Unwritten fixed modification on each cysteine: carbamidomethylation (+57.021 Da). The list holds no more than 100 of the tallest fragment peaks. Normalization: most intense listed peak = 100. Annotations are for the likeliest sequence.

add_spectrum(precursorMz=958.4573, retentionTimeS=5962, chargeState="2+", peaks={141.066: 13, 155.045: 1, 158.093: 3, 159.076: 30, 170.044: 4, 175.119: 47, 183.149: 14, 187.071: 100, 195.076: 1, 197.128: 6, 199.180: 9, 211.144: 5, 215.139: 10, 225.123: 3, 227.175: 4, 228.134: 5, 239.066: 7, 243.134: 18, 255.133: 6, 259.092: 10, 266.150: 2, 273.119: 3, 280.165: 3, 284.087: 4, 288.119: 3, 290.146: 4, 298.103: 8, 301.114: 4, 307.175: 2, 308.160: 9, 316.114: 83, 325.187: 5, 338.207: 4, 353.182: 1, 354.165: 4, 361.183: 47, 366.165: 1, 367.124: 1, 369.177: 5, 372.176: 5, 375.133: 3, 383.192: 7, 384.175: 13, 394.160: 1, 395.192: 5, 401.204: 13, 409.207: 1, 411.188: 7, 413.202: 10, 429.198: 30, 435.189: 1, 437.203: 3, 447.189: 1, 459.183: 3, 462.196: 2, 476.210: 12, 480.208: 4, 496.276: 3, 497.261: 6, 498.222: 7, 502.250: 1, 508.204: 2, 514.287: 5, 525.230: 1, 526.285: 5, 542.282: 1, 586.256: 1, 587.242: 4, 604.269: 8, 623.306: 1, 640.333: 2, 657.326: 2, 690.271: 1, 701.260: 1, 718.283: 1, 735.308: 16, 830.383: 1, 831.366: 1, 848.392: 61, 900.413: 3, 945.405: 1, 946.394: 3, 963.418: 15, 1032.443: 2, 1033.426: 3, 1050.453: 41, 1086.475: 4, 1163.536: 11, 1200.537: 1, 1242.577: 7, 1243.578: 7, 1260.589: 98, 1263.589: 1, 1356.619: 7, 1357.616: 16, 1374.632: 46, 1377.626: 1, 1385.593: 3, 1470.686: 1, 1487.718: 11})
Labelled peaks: 175.12 [y1 +R] | 290.15 [y2 +D] | 361.18 [y3 +A] | 476.21 [y4 +D] | 604.27 [y5 +Q] | 735.31 [y6 +M] | 848.39 [y7 +L] | 963.42 [y8 +D] | 1050.45 [y9 +S] | 1163.54 [y10 +I] | 1260.59 [y11 +P] | 1374.63 [y12 +N] | 1487.72 [y13 +I] | 187.07 [b2 +GE] | 316.11 [b3 +E] | 429.20 [b4 +L] | 542.28 [b5 +I] | 158.09 [y1-NH3] | 273.12 [y2-NH3] | 459.18 [y4-NH3] | 586.26 [y5-H2O] | 587.24 [y5-NH3] | 718.28 [y6-NH3] | 830.38 [y7-H2O] | 831.37 [y7-NH3] | 945.41 [y8-H2O] | 946.39 [y8-NH3] | 1032.44 [y9-H2O] | 1033.43 [y9-NH3] | 1242.58 [y11-H2O] | 1356.62 [y12-H2O] | 1357.62 [y12-NH3] | 1470.69 [y13-NH3] | 298.10 [b3-H2O] | 411.19 [b4-H2O] | 159.08 [a2] | 288.12 [a3] | 401.20 [a4] | 514.29 [a5] | 183.15 [int. PI-CO] | 199.18 [int. LI-CO] | 211.14 [int. PI] | 215.14 [int. EL-CO] | 225.12 [int. EL-H2O] | 227.18 [int. LI] | 228.13 [int. IN] | 243.13 [int. EL] | 259.09 [int. EE] | 325.19 [int. INP] | 354.17 [int. EEL-H2O] | 372.18 [int. EEL] | 375.13 [int. MQD] | 413.20 [int. PISD] | 447.19 [int. SDLM] | 526.29 [int. PISDL] | 657.33 [int. PISDLM] | 1243.58 [y11-H2O M+1]
Best hit: GEELINPISDLMQDADR
Match confidence: firm, 99%
Modified residues: none; Elemental formula: C79H130N22O31S; Theoretical neutral mass: 1914.8993 Da; Explained intensity: 86%; Measured neutral mass: 1914.900 Da; Order taken from the database: G1-E2

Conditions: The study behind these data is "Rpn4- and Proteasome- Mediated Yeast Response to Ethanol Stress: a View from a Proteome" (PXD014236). The sample is from Saccharomyces cerevisiae. Protein digestion was performed with trypsin. Mass spectrometer: Q Exactive HF.